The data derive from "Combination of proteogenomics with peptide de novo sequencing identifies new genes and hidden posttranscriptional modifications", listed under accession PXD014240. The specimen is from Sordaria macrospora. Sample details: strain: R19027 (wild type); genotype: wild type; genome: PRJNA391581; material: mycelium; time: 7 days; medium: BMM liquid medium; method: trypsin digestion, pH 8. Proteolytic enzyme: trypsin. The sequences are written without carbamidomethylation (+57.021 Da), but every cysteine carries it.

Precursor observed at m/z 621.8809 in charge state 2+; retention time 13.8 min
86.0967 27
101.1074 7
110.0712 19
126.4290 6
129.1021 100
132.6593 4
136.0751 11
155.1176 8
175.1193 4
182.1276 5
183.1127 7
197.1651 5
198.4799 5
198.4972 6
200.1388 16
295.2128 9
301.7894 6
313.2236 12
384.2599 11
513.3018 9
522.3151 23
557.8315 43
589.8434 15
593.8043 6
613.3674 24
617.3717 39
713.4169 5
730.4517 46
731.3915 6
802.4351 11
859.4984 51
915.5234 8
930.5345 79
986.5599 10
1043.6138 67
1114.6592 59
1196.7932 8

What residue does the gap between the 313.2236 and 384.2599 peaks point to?
The gap is 71.0363, which matches alanine (A), residue mass 71.0371.

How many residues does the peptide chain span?
11 residues in total.

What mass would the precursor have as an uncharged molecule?
Computed: 1241.747 Da. Method: (m/z − 1.00728) × 2.

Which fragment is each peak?
617.37 = y5; 730.45 = y6; 859.50 = y7; 930.53 = y8; 1043.61 = y9; 522.32 = y9^2; 1114.66 = y10; 557.83 = y10^2; 200.14 = b2; 313.22 = b3; 384.26 = b4; 513.30 = b5; 713.42 = b7; 129.10 = y1-H2O; 182.13 = b2-H2O; 183.11 = b2-NH3; 295.21 = b3-H2O; 101.11 = a1; 613.37 = p-NH3^2; 86.10 = Imm-L/I

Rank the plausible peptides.
1) KALAEISNLRK	very high

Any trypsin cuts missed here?
2: after K1 and R10.

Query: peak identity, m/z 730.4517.
The ion y6 accounts for m/z 730.4517: the last 6 residues (ISNLRK), charge 1+.

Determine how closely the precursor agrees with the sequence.
Theoretical m/z 621.8801; mass error +1.3 ppm.